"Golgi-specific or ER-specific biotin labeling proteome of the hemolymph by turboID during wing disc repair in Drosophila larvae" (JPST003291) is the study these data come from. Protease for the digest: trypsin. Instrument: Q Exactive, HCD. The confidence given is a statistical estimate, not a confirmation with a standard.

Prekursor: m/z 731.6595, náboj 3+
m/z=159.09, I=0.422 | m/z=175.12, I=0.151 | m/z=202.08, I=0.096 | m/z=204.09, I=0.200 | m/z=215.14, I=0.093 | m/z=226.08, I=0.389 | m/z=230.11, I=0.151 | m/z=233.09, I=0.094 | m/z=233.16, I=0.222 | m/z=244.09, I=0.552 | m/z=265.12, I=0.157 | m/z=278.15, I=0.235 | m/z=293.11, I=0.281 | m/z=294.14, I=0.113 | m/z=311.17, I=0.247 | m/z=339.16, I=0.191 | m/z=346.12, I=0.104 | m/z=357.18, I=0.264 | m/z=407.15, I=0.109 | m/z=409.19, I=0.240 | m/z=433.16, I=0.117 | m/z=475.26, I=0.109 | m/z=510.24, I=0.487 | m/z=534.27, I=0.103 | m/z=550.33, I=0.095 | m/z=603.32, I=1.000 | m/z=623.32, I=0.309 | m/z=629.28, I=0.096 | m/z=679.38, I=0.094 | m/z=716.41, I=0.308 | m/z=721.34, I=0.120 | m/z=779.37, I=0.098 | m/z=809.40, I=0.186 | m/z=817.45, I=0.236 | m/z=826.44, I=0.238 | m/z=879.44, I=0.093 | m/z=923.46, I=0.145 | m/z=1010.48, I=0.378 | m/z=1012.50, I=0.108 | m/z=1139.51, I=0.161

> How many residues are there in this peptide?
Length: 17 residues.

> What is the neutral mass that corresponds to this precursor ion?
M = (m/z − 1.00728) × 3 = 2191.957 Da.

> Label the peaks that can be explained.
278.15 is y(2), 409.19 is y(3), 510.24 is y(4), 623.32 is y(5), 809.40 is y(6), 923.46 is y(7), 1010.48 is y(8), 1139.51 is y(9), 244.09 is b(2), 357.18 is b(3), 226.08 is b(2)-H2O, 339.16 is b(3)-H2O, 202.08 is int. SN, 215.14 is int. LT, 233.09 is int. TM, 265.12 is int. YE-CO, 293.11 is int. YE, 159.09 is immonium W

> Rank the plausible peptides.
ENIYEYNQESNWLTMMK 0.99